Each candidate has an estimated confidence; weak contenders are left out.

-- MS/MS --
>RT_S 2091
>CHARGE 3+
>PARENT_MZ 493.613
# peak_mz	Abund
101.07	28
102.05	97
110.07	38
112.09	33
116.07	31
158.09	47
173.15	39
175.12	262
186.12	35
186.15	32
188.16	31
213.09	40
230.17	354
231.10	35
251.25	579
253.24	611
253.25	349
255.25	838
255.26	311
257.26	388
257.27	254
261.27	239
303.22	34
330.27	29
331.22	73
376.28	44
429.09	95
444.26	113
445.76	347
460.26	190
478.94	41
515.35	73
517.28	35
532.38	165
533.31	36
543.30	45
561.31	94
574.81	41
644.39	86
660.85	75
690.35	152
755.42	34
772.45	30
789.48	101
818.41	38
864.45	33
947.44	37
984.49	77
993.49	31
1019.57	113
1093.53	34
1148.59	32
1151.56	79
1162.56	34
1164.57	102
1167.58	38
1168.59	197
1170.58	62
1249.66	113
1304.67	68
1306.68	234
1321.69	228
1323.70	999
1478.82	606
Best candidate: (+229.16)-TETEQEK(+229.16)R
Chance of being right: 99%
Modifications: a TMT 6/10/11-plex tag on the N-terminus and a TMT 6/10/11-plex tag on K7; Formula: C56[13C]8H109N15[15N]2O22; Matched intensity: 28%; Protein match: Ribosome biogenesis protein BRX1 homolog (A0A3Q2D6Q6); Position in protein: 32-39; Neutral mass: 1477.817 Da
Marked peaks: {"y1": 175.12, "y2": 532.38, "y4": 789.48, "y6": 1019.57, "y7^2+": 574.81, "b1": 331.22, "b2": 460.26, "b3": 561.31, "b4": 690.35, "b5": 818.41, "b6": 947.44, "y1-NH3": 158.09, "y2-NH3": 515.35, "y3-NH3": 644.39, "y4-NH3": 772.45, "b3-H2O": 543.30, "a1": 303.22, "a3": 533.31, "prec": 1478.82, "imm. Q": 101.07, "imm. E": 102.05, "imm. R-NH3": 112.09, "cleaved tag": 230.17}

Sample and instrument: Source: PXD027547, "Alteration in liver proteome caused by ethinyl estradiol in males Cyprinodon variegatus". Organism: Cyprinodon variegatus. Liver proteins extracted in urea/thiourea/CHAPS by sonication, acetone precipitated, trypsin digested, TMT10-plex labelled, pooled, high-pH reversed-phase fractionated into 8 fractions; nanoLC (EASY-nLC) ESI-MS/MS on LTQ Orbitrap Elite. Recorded for this sample: run type: fraction series; material: liver; sex: male; TMT mix: 5 ethinyl estradiol 100 ng/L pools and 5 solvent control (DMSO) pools; time: 7 days exposure. Enzymatic digestion was performed using trypsin. The peptides were measured on LTQ Orbitrap Elite.